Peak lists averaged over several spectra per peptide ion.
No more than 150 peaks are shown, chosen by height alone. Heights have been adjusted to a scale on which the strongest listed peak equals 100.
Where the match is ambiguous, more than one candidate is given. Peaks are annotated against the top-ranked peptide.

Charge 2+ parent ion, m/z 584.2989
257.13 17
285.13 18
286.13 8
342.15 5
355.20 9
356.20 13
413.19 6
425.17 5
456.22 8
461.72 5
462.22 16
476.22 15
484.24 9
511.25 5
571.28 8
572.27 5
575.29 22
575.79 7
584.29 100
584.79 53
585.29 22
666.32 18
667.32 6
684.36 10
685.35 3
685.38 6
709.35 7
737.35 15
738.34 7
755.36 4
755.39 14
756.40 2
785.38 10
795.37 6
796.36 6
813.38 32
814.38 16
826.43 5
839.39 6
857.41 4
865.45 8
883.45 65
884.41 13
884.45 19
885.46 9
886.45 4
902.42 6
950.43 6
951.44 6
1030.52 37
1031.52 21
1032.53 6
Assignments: a(2) 257.13, b(2) 285.13, b(2) isotope 286.13, b(3) 342.15, y(3) 355.20, b(4) 413.19, internal SEHA 425.17, a(5) 456.22, b(5) 484.24, b(10)^2+ 511.25, y(5) 571.28, y(5) isotope 572.27, parent-H2O^2+ 575.29, parent-H2O^2+ isotope 575.79, parent^2+ 584.29, parent^2+ isotope 584.79, parent^2+ 2nd isotope 585.29, b(7)-H2O 666.32, b(7)-H2O isotope 667.32, b(7) 684.36, b(7) isotope 685.35, y(7) 755.39, y(7) isotope 756.40, a(8) 785.38, b(8)-H2O 795.37, b(8)-H2O isotope 796.36, b(8) 813.38, b(8) isotope 814.38, y(8) 826.43, y(9)-H2O 865.45, y(9) 883.45, y(9) isotope 884.45, y(9) 2nd isotope 885.46, b(9) 950.43, b(9) isotope 951.44, y(10) 1030.52, y(10) isotope 1031.52, y(10) 2nd isotope 1032.53
Proposed peptides:
1. HFGAALSEHAK, very high, 99%
Modified residues: none; Calculated mass: 1166.5833 Da; Matched intensity: 83%; Bond coverage: 10 of 10; Order not fixed by the main ion series: none

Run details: Taxon: Zea mays. Note that fragmentation was by CID.